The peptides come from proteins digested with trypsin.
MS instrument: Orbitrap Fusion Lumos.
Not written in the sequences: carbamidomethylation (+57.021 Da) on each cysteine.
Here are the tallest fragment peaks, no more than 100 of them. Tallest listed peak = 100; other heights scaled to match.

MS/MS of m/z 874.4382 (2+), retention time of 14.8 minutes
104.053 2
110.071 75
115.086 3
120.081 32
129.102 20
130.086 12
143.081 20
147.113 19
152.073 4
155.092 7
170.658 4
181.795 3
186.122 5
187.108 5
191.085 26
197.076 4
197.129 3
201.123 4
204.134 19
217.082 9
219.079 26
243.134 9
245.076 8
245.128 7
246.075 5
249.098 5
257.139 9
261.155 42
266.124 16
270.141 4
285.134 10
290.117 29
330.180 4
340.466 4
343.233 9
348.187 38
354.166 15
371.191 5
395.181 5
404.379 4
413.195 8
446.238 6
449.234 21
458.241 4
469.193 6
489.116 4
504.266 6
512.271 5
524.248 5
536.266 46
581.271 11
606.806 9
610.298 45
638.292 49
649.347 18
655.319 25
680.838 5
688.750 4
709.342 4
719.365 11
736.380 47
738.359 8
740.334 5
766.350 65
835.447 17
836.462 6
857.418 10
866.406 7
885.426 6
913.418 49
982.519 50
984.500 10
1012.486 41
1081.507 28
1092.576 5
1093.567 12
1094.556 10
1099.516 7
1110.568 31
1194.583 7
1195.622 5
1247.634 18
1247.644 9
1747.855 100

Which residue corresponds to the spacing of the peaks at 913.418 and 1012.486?
A residue mass of 99.068, that of valine (V), matches the observed gap of 99.068.

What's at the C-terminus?
The residue is lysine (K).

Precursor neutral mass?
In daltons, 1746.862, from (m/z − 1.00728) × 2.

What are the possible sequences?
1. [Gln->pyro-Glu]-QELFHQFVSLSTSGGK	near certain

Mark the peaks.
110.071	imm H
120.081	imm F
129.102	y1-H2O
130.086	y1-NH3
147.113	y1
186.122	y2-H2O
187.108	y2-NH3
201.123	int(SL)
204.134	y2
243.134	int(EL)
257.139	int(FH-CO)
261.155	y3
266.124	int(HQ)
285.134	int(FH)
330.180	y4-H2O
348.187	y4
354.166	b3
413.195	int(FHQ)
449.234	y5
536.266	y6
606.806	b10++
610.298	a5
638.292	b5
649.347	y7
736.380	y8
738.359	a6
766.350	b6
835.447	y9
885.426	a7
913.418	b7
982.519	y10
1012.486	b8
1081.507	b9-H2O
1092.576	y11-H2O
1099.516	b9
1110.568	y11
1194.583	b10-H2O
1247.634	y12
1747.855	parent

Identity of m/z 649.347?
m/z 649.347 represents y7, namely the last 7 residues (LSTSGGK), charge 1+.

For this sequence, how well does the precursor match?
Computed m/z 874.4361, giving +2.4 ppm error.

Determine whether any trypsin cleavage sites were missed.
No missed sites.

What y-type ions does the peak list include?
y1, y2, y3, y4, y5, y6, y7, y8, y9, y10, y11 and y12.